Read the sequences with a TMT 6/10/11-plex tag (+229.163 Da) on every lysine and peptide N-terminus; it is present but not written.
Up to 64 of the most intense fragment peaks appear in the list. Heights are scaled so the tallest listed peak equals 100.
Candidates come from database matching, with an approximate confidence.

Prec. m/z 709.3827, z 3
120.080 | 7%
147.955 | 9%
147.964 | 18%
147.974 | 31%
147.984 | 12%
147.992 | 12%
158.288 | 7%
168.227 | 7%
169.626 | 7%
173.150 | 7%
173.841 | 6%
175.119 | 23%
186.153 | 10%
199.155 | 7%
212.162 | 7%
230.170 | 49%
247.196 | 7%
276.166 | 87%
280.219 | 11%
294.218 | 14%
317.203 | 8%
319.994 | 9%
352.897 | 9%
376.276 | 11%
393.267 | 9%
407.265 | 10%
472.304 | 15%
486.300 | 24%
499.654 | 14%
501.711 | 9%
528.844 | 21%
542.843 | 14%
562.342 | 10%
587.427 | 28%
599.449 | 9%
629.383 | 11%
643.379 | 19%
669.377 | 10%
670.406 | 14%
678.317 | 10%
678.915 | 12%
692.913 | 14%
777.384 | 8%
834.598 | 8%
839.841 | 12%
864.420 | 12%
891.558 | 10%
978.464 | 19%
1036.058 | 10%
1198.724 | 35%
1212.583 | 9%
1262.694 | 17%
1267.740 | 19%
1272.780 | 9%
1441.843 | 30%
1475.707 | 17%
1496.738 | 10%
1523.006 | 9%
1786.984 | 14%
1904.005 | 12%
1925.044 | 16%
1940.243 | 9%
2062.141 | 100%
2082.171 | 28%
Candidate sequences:
1) KPEGTINSVGFM[Oxidation]DTR - confident, 99%
Mods: oxidation on M12 | Formula: C86[13C]8H154N22[15N]2O29S | Mass error: +0.9 ppm | Intensity explained: 44% | Protein match: Signal induced proliferation associated 1 like 1 (SIPA1L1, A0A8I3N1R9) | Position in protein: 1491-1505 | Taxon: Canis lupus | Stretches of unproven order: P2-E3, G4-T5, F11-D13
Ion assignments:
  276.17 y2
  230.17 whole tag
  1198.72 b7
  1441.84 b10
  587.43 b1
  486.30 b5^2+
  175.12 y1
  978.46 y9-CH4SO
  643.38 b8^2+
  1267.74 b8-H2O
  1475.71 y14-CH4SO
  542.84 b6^2+
  1786.98 b13-CH4SO
  692.91 b9^2+
  294.22 b1^2+
  864.42 y8-CH4SO
  678.32 y6-CH4SO
  407.27 b3^2+
  777.38 y7-CH4SO
  120.08 F immonium

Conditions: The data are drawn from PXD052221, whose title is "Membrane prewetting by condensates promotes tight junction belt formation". This sample is of Canis lupus familiaris origin. Experimental condition: strain: MDCK-II. Digested with trypsin. The instrument was Orbitrap Fusion Lumos.